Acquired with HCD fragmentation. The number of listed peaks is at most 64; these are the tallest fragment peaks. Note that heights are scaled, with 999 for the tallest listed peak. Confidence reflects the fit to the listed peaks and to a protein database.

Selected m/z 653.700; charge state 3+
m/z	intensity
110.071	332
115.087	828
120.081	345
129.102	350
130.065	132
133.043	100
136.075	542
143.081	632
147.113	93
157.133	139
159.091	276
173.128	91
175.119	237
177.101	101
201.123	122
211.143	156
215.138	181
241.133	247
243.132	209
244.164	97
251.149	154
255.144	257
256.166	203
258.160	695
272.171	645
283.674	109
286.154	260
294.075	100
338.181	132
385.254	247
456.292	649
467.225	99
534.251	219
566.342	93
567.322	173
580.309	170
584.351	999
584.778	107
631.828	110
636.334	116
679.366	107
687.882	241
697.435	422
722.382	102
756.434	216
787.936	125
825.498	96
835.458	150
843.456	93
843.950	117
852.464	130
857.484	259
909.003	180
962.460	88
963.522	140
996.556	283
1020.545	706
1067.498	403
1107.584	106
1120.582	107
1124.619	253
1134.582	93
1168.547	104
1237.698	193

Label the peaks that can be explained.
110.071 imm. H, 115.087 a2, 143.081 b2, 173.128 internal-SL-CO, 175.119 y1, 201.123 internal-SL, 211.143 internal-LP, 215.138 internal-LE-CO, 243.132 internal-LE, 251.149 internal-LH, 255.144 y2-NH3, 256.166 b3, 272.171 y2, 338.181 internal-SLH, 385.254 y3, 456.292 y4, 467.225 internal-ESLH, 584.351 y5, 631.828 b12(2+), 679.366 b13-H2O(2+), 687.882 y12(2+), 697.435 y6, 722.382 b7, 787.936 y14(2+), 825.498 y7, 835.458 b8, 843.456 y15-H2O(2+), 843.950 y15-NH3(2+), 852.464 y15(2+), 909.003 y16(2+), 963.522 b9, 996.556 y9, 1020.545 b10, 1107.584 y10-NH3, 1124.619 y10, 1134.582 b11, 1237.698 y11

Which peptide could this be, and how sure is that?
AALESLHLQGNQLQALPR, probability 0.99

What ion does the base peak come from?
m/z 584.351 represents y5, namely the last 5 residues (QALPR), charge 1+.

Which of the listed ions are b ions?
b2, b3, b7, b8, b9, b10, b11 and b12.

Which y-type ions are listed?
y1, y2, y3, y4, y5, y6, y7, y9, y10, y11, y12, y14, y15 and y16.